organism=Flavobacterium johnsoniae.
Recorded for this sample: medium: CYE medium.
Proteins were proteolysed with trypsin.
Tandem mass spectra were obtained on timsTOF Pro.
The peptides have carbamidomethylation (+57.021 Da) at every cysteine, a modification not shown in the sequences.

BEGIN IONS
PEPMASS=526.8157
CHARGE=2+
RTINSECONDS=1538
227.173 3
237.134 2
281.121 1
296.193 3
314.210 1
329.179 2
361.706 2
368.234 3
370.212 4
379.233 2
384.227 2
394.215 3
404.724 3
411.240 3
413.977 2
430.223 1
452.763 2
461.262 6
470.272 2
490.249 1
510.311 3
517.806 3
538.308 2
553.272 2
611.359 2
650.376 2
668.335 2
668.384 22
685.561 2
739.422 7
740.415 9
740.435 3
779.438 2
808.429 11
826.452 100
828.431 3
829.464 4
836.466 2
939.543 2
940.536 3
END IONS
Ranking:
1. LISAGTVHVR | very strong
Error: +2.9 ppm | Intensity explained: 80% | Cleavages seen: 8 of 9 | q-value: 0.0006 | Protein: Transcriptional regulator (BKM63_18305, A0A1B2U4Y1) | Precursor neutral mass: 1051.617 Da | Stretches of unproven order: V9-R10
Fragment ions:
826.452,y8
668.384,y6
808.429,y8-H2O
739.422,y7
461.262,y9-H2O²⁺
370.212,y7²⁺
394.215,y3-NH3
510.311,y4
517.806,parent-H2O²⁺
411.240,y3
404.724,y8-H2O²⁺
296.193,b3-H2O
227.173,b2
939.543,y9
650.376,y6-H2O
237.134,internal VH
361.706,y7-NH3²⁺
470.272,y9²⁺
329.179,internal ISAG
779.438,b8
611.359,y5
314.210,b3